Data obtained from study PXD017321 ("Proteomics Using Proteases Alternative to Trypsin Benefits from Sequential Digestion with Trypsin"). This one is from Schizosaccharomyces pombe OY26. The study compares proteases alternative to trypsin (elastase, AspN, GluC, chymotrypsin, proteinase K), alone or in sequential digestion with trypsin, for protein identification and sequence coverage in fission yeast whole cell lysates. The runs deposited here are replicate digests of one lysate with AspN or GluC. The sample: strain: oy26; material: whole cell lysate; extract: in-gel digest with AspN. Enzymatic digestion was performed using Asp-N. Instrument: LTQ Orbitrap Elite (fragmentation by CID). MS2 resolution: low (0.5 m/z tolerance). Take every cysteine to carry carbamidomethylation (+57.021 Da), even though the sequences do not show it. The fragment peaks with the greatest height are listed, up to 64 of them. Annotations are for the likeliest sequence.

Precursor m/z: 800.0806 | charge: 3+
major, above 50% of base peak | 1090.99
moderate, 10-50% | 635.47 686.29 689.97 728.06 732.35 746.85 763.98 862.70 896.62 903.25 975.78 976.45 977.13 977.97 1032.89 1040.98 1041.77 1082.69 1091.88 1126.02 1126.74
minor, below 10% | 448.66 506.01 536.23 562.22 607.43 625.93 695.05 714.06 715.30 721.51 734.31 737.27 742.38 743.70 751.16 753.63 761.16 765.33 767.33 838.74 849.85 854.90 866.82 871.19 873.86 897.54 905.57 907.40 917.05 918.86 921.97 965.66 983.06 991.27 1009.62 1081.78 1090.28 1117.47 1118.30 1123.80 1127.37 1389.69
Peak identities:
mz,ion
907.40,y8
1389.69,y12
686.29,b6
896.62,b8
1009.62,b9
562.22,b10^2
625.93,b11^2
689.97,b12^2
746.85,b13^2
918.86,b16^2
975.78,b17^2
1040.98,b18^2
1090.99,b19^2
1126.02,b20^2
765.33,b7-H2O
1081.78,b19-H2O^2
897.54,b8 M+1
Likeliest peptide: DRATELPLILQQISEQNMVAE - secure
Mods: none
Chemical formula: C102H172N28O36S
Monoisotopic mass: 2397.2210 Da
Share of listed intensity explained: 40%
Bond coverage: 12 of 20
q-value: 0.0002
Source protein: Threonine dehydratase, mitochondrial (SPBC1677.03c, O94634)